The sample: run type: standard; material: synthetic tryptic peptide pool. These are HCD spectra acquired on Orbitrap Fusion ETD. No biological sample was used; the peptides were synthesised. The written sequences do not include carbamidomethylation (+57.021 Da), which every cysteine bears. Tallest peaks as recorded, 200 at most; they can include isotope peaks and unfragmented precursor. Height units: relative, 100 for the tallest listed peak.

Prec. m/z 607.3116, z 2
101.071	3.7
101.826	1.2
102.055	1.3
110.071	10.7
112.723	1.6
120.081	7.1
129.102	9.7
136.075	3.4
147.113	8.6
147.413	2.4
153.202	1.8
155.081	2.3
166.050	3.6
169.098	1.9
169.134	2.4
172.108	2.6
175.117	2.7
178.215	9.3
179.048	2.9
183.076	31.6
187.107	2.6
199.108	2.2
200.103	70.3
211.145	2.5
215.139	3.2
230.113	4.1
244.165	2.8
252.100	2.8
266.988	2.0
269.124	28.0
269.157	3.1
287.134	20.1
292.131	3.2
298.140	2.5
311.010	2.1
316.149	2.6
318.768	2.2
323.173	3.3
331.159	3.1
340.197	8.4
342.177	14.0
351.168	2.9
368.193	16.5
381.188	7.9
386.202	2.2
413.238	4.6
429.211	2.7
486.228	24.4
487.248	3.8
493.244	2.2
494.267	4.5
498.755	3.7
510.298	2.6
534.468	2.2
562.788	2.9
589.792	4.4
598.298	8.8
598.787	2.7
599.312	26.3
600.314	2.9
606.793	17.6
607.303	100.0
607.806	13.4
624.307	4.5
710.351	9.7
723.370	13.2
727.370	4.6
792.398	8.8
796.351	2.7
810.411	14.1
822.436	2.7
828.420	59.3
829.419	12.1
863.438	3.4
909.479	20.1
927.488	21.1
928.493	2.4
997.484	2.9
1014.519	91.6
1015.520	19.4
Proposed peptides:
1. AQSVTQLGSHVS, 99%
Modifications: none; Elemental formula: C50H84N16O19; Precursor mass error: -1.0 ppm; Backbone bonds with an ion: 8 of 11; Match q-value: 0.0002; Termini: one end was not made by the enzyme
Matched peaks:
607.30: p++
1014.52: y10
200.10: b2
828.42: y8
183.08: b2-NH3
269.12: b3-H2O
599.31: y6
486.23: y5
927.49: y9
909.48: y9-H2O
287.13: b3
1015.52: y10 13C
368.19: b4-H2O
810.41: y8-H2O
342.18: y3
607.81: p++ 13C
829.42: y8 13C
110.07: immonium H
710.35: y7-NH3
381.19: internal GSHV
727.37: y7
230.11: internal TQ
487.25: b5
101.07: immonium Q
498.76: y10-H2O++
997.48: y10-NH3
600.31: y6 13C
562.79: y11-H2O++
429.21: y4
172.11: a2
187.11: y2-H2O
928.49: y9 13C
386.20: b4